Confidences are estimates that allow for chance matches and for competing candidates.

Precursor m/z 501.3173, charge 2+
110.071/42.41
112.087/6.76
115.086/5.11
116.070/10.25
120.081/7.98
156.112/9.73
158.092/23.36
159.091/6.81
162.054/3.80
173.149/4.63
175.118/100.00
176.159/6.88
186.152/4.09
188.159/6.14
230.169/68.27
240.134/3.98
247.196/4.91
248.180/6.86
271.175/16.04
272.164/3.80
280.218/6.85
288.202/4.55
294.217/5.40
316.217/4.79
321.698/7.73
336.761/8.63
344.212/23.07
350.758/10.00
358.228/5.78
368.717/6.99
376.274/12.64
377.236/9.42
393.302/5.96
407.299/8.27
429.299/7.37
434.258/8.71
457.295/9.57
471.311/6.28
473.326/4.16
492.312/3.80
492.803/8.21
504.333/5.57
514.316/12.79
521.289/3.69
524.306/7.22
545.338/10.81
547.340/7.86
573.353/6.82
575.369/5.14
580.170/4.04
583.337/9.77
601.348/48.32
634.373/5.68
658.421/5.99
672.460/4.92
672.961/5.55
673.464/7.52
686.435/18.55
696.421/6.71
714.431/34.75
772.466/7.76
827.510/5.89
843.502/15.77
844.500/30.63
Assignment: [TMT6plex]-NIGSLLR, probability 0.95
Modified residues: a TMT 6/10/11-plex tag on the N-terminus
Formula: C41[13C]4H81N12[15N]O12
Theoretical neutral mass: 1000.6232 Da
Bonds covered: 6 of 6
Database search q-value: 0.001
Order not fixed by the main ion series: none
Fragment assignments: R-NH3 immonium = 112.087 | y1-NH3 = 158.092 | y1 = 175.118 | whole tag = 230.169 | y2-NH3 = 271.175 | y2 = 288.202 | a1 = 316.217 | b1 = 344.212 | a2 = 429.299 | b2 = 457.295 | prec-H2O(2+) = 492.312 | prec-NH3(2+) = 492.803 | b3 = 514.316 | y5 = 545.338 | a4 = 573.353 | b4-H2O = 583.337 | b4 = 601.348 | y6 = 658.421 | a5 = 686.435 | b5-H2O = 696.421 | b5 = 714.431 | b6 = 827.510

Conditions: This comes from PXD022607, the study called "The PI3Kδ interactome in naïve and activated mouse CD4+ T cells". Sample from Mus musculus. Conditions of this sample: material: CD4+ T cell blasts; extract: streptavidin affinity purification; mixed: p110δ-AviTag vs control pull-down, unstimulated vs TCR-stimulated. The sample was digested using trypsin. Acquired on Q Exactive Plus with HCD.